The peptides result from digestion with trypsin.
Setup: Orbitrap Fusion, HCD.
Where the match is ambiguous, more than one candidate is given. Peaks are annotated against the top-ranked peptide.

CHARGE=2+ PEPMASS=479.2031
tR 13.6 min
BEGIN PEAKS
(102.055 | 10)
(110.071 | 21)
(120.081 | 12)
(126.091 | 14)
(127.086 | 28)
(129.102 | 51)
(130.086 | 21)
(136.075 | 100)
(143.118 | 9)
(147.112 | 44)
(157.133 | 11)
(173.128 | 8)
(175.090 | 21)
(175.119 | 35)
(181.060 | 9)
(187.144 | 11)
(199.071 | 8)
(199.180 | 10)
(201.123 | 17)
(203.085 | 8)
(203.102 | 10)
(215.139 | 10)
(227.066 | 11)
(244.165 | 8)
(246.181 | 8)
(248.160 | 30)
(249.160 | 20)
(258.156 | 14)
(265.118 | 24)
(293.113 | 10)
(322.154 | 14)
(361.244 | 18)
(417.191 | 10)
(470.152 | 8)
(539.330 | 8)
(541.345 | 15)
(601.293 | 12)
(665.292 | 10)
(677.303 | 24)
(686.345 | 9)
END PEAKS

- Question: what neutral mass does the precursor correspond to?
  The value is 956.392 Da, the product of (m/z − 1.00728) and 2.

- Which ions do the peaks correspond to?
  [(175.12, "y1"), (322.15, "y2"), (665.29, "y5"), (293.11, "b2"), (258.16, "y2-CH4SO"), (601.29, "y5-CH4SO"), (265.12, "a2"), (102.06, "imm. E"), (136.08, "imm. Y")]

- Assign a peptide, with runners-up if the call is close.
  YEIDDM[Oxidation]R (90%)

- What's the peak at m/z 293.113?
  m/z 293.113 is labelled b2, which refers to the first 2 residues (YE), charge 1+.

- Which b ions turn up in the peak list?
  b2.